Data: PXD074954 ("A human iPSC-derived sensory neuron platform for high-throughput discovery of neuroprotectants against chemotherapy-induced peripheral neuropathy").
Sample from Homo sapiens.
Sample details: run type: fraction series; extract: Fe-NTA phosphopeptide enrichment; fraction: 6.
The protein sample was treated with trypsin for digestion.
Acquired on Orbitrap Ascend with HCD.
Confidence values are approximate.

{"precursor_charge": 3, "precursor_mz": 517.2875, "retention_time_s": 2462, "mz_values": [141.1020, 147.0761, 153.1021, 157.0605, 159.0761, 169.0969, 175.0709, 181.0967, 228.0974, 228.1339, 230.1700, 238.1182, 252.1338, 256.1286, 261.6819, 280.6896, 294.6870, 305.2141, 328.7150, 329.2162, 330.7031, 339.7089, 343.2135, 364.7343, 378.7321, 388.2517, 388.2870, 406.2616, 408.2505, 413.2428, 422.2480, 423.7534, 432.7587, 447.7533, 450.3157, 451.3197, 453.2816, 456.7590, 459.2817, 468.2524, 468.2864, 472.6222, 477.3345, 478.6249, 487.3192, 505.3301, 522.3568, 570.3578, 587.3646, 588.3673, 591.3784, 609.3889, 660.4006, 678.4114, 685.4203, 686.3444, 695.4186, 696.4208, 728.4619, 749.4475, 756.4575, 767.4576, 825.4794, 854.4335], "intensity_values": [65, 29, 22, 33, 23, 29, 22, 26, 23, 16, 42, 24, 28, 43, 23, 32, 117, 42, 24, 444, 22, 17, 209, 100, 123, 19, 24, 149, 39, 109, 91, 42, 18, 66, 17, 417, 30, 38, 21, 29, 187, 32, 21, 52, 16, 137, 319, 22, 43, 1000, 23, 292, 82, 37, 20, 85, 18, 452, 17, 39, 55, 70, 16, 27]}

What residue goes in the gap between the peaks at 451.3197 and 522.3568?
Peak-to-peak difference 71.0371; matches alanine (A), residue mass 71.0371.

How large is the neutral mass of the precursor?
1548.841 Da, which is the difference m/z − 1.00728 multiplied by 3.

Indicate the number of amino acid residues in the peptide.
9 residues.

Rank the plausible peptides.
[TMTpro]-TVT[Phospho]PASSAK[TMTpro] (prob. 99%)

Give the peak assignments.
{"141.10": "internal PA-28", "147.08": "internal SS-28", "157.06": "internal SS-18", "159.08": "internal AS", "169.10": "internal PA", "175.07": "internal SS", "238.12": "internal PAS-18", "256.13": "internal PAS", "261.68": "y2^2+", "305.21": "tag ion", "339.71": "y4-18^2+", "406.26": "b1", "423.75": "y6-18^2+", "432.76": "y6^2+", "451.32": "y1", "477.33": "a2", "487.32": "b2-18", "505.33": "b2", "522.36": "y2", "588.37": "b3-98", "591.38": "y3-18", "609.39": "y3", "678.41": "y4-18", "685.42": "b4-98", "686.34": "b3", "696.42": "y4", "749.45": "y5-18", "756.46": "b5-98", "767.46": "y5", "854.43": "b5"}

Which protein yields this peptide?
Dihydropyrimidinase-related protein 2 (DPYSL2, Q16555), residues 512 to 520.

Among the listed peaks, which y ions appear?
y1, y2, y3, y4, y5 and y6.

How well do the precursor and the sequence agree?
The calculated m/z comes out at 517.2876, for an error of -0.2 ppm.